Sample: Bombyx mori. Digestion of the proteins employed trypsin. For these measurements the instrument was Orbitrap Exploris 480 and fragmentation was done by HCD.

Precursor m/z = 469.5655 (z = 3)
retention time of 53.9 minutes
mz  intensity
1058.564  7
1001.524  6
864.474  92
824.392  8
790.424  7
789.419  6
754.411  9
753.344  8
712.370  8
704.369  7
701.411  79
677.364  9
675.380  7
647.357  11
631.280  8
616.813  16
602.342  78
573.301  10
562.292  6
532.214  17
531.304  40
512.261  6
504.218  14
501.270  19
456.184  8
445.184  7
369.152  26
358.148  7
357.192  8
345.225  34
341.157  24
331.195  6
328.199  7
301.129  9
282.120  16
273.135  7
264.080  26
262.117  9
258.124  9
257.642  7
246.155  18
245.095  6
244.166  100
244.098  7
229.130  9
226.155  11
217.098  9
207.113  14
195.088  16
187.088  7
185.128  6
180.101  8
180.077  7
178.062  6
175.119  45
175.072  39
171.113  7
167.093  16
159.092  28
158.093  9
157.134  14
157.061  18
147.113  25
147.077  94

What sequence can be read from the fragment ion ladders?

The 3+ precursor at m/z 469.5655 corresponds to a neutral mass of 1405.675 Da.

Reading from the C-terminal end, the y series starts at water plus a proton (19.018):
y1 175.119: +156.101 = R
y2 246.155: +71.036 = A
y3 345.225: +99.070 = V
y4 531.304: +186.079 = W
y5 602.342: +71.038 = A
y6 701.411: +99.069 = V
y7 864.474: +163.063 = Y
y8 1001.524: +137.050 = H
MH+ exceeds the last y ion by 405.16, corresponding to a stretch that the mass alone does not identify

Sequence with mass gaps: [405.16 Da]HYVAWVAR.

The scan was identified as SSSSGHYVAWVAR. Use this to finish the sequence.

- SSSSG: calculated 405.150, observed 405.16
Its calculated mass is 1405.674 Da, and the precursor gives 1405.675.

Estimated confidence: 0.99
Fragment assignments:
- a2, 147.077
- b2-18, 157.061
- y1-17, 158.093
- imm W, 159.092
- GH-28 internal, 167.093
- VA internal, 171.113
- b2, 175.072
- y1, 175.119
- GH internal, 195.088
- y2-17, 229.130
- y2, 246.155
- y4-17^2, 257.642
- AW internal, 258.124
- HY-28 internal, 273.135
- SGH internal, 282.120
- HY internal, 301.129
- y3-17, 328.199
- y3, 345.225
- VAW internal, 357.192
- GHY internal, 358.148
- SSGH internal, 369.152
- SGHY internal, 445.184
- y8^2, 501.270
- y4, 531.304
- y10^2, 573.301
- y5, 602.342
- y11^2, 616.813
- y6, 701.411
- y7, 864.474
- y8, 1001.524